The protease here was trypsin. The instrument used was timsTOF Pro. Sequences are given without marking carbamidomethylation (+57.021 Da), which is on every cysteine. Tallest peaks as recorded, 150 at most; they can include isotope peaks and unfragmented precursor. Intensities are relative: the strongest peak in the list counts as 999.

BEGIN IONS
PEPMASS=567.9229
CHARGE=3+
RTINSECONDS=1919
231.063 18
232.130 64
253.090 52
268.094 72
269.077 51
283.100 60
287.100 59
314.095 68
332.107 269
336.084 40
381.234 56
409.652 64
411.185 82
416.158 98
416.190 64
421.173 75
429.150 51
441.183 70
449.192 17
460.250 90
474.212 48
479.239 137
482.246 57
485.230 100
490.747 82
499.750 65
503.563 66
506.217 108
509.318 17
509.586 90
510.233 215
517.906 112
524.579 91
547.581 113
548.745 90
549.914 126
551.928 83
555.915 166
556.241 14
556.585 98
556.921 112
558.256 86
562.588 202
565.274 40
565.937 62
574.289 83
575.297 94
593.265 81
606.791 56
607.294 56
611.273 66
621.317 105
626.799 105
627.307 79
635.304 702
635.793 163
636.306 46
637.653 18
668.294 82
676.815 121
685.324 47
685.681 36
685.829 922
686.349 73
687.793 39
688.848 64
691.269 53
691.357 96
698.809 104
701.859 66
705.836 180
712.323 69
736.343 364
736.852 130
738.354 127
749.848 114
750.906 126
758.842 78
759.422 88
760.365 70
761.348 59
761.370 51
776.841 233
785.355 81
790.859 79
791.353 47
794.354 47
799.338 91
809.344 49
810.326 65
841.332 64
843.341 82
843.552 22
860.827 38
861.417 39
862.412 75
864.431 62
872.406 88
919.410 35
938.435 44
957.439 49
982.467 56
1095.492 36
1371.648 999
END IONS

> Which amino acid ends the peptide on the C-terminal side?
Arginine (R)

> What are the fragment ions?
460.250 (y4) | 574.289 (y5 +N) | 760.365 (y6 +W) | 861.417 (y7 +T) | 499.750 (y8^2 +H) | 606.791 (y10^2 +VD) | 635.304 (y11^2 +G) | 685.829 (y12^2 +T) | 736.343 (y13^2 +T) | 231.063 (b2 +DN[Deamidated]) | 332.107 (b3 +T) | 841.332 (b8) | 421.173 (b8^2) | 490.747 (y8-H2O^2) | 1095.492 (y9-H2O) | 548.745 (y9-NH3^2) | 626.799 (y11-NH3^2) | 676.815 (y12-H2O^2) | 785.355 (y14-NH3^2) | 314.095 (b3-H2O) | 607.294 (y10^2 iso1) | 627.307 (y11-NH3^2 iso1) | 761.370 (y6 iso1)

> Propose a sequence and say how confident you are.
DN[Deamidated]TTGVDHTWNGVER
Assignment confidence: secure

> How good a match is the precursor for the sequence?
The theoretical m/z is 567.9203, which gives an error of +4.6 ppm.

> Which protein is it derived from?
TonB-dependent receptor (BKM63_07250, A0A1J7BVF0), residues 529 to 543 (not unique: other genes encoding it, 1).